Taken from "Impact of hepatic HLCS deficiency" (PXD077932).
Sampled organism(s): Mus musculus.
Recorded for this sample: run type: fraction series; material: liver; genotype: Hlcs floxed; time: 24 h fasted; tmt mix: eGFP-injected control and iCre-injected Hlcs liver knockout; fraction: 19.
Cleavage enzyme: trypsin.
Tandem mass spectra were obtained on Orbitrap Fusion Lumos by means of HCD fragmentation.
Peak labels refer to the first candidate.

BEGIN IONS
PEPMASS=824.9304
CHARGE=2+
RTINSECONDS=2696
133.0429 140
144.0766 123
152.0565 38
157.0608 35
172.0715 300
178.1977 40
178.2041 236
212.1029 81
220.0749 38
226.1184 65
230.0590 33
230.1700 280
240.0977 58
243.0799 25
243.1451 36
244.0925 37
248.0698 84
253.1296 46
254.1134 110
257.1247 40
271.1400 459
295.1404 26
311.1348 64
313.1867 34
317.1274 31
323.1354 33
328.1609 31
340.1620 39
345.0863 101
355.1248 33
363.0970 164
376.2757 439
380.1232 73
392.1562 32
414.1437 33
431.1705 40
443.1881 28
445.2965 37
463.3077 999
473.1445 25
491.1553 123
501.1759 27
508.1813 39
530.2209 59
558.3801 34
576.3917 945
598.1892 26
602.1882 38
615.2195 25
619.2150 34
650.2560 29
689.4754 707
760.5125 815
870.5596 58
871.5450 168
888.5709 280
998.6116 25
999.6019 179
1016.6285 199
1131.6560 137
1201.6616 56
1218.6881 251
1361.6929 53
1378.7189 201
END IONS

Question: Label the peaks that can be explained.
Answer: 376.2757 y1 +K(tmt) | 463.3077 y2 +S | 576.3917 y3 +L | 689.4754 y4 +L | 760.5125 y5 +A | 888.5709 y6 +Q | 1016.6285 y7 +Q | 1131.6560 y8 +D | 1218.6881 y9 +S | 1378.7189 y10 +C(cam) | 172.0715 b2 +NG | 271.1400 b3 +V | 431.1705 b4 +C(cam) | 445.2965 y2-H2O | 558.3801 y3-H2O | 870.5596 y6-H2O | 871.5450 y6-NH3 | 998.6116 y7-H2O | 999.6019 y7-NH3 | 1201.6616 y9-NH3 | 1361.6929 y10-NH3 | 253.1296 b3-H2O | 254.1134 b3-NH3 | 414.1437 b4-NH3 | 501.1759 b5-NH3 | 615.2195 b6-H2O | 144.0766 a2 | 243.1451 a3 | 220.0749 C(cam)S-CO internal | 230.0590 C(cam)S-H2O internal | 244.0925 DQ internal | 248.0698 C(cam)S internal | 257.1247 QQ internal | 313.1867 QAL internal | 317.1274 GVC(cam) internal | 328.1609 QQA internal | 345.0863 C(cam)SD-H2O internal | 363.0970 C(cam)SD internal | 443.1881 DQQA internal | 491.1553 C(cam)SDQ internal | 133.0429 imm(C(cam)) | 230.1700 cleaved tag

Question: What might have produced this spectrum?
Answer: NGVC(cam)SDQQALLSK(tmt) (confidence 99%)

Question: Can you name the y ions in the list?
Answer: y1, y2, y3, y4, y5, y6, y7, y8, y9 and y10.

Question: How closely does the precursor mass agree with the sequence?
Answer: The deviation from the calculated m/z of 824.9299 is +0.6 ppm.

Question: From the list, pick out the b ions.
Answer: b2, b3 and b4.